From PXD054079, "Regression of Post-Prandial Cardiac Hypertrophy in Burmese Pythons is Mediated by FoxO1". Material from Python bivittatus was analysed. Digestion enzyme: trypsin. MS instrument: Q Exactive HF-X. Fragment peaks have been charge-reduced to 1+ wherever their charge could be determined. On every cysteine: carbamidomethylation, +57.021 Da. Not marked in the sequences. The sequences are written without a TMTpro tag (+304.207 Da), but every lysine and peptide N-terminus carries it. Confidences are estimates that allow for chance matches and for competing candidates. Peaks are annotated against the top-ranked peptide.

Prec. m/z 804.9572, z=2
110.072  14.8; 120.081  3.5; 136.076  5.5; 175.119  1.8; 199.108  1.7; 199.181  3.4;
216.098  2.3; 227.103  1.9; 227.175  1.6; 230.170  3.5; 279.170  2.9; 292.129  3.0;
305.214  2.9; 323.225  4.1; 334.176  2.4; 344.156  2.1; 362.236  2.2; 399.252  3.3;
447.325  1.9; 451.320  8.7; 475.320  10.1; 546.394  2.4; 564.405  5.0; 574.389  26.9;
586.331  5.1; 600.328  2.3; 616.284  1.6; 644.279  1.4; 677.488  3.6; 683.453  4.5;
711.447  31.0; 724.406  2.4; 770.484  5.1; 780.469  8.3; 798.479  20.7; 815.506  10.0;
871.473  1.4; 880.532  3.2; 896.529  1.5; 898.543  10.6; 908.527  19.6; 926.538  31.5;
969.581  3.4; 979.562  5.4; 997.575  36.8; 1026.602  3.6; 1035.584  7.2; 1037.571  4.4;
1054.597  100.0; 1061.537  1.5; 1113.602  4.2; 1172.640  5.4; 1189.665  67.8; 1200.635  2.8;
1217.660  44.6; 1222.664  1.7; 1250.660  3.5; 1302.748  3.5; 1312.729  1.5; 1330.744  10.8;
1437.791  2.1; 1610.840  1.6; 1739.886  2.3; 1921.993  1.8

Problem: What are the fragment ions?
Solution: 279.17 y2; 362.24 b1; 475.32 b2; 574.39 b3; 711.45 b4; 798.48 b5; 926.54 b6; 997.58 b7; 1054.60 b8; 1217.66 b9; 1330.74 b10; 780.47 b5-H2O; 908.53 b6-H2O; 979.56 b7-H2O; 1037.57 b8-NH3; 1200.64 b9-NH3; 600.33 b9-H2O++; 1312.73 b10-H2O; 447.33 a2; 546.39 a3; 683.45 a4; 770.48 a5; 898.54 a6; 969.58 a7; 1026.60 a8; 1189.67 a9; 1302.75 a10; 199.18 int. LL-CO; 216.10 int. SQ; 227.18 int. LL; 292.13 int. AGY; 334.18 int. GYL; 344.16 int. SQAG; 110.07 immonium H; 120.08 immonium F; 136.08 immonium Y; 305.21 whole tag

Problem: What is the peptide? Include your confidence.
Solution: GLVHSQAGYLLF, very high, 99%

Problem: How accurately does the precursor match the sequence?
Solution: The deviation from the calculated m/z of 804.9571 is +0.1 ppm.